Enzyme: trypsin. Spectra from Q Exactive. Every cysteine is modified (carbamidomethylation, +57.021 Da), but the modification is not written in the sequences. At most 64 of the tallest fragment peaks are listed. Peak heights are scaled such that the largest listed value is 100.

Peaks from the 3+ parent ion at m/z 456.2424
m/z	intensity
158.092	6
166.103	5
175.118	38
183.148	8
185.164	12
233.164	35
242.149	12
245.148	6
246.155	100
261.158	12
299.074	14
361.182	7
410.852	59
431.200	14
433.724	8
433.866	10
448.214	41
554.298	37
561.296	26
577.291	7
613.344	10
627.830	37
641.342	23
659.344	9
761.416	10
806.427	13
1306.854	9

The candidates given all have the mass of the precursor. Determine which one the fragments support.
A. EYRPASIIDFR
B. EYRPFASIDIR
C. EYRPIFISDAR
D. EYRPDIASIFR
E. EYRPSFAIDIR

C; EYRPIFISDAR. Looking at matched b and y ions, we get 1 for A, 1 for B, 7 for C, 1 for D and 1 for E.

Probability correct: 99%
Fragment annotation: 175.118 y1, 246.155 y2, 361.182 y3, 448.214 y4, 561.296 y5, 659.344 b5, 806.427 b6, 158.092 y1-NH3, 431.200 b3-H2O, 641.342 b5-H2O, 233.164 internal IF-CO, 261.158 internal IF